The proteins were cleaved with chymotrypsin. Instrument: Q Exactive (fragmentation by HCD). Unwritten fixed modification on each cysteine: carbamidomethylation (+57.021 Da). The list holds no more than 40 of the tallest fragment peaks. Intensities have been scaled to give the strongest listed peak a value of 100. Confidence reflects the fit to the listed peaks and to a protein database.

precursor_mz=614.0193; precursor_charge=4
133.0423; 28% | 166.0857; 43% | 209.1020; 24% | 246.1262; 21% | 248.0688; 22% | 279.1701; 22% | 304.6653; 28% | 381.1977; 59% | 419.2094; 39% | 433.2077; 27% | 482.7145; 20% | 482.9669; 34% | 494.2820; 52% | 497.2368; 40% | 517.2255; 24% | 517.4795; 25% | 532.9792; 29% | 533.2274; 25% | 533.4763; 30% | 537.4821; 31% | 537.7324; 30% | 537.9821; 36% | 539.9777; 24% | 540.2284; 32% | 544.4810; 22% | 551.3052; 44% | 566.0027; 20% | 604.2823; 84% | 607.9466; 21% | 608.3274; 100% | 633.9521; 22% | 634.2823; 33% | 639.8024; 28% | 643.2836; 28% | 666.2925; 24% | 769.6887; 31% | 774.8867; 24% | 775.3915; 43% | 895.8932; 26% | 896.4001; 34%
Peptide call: SRHLGGPCQVDAHCSAGHSCIF
Assignment confidence: confident
PTMs: only the fixed ones; Formula: C100H153N35O32S3; Mass error: -4.2 ppm; Share of listed intensity explained: 52%; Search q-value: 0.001; Precursor neutral mass: 2452.048 Da; Order not shown by the fragments: S1-H3, P7-C8, V10-D11, H13-G17, S19-C20
Matched peaks:
b6 608.3274
b11^2+ 604.2823
b3 381.1977
b4 494.2820
b5 551.3052
y1 166.0857
b9^2+ 497.2368
b17^2+ iso1 896.4001
b12^2+ 639.8024
immonium C(cam) 133.0423
b6^2+ 304.6653
b18^3+ 643.2836
b8^2+ 433.2077
b17^2+ 895.8932
internal-AH 209.1020
internal-CS 248.0688
y2 279.1701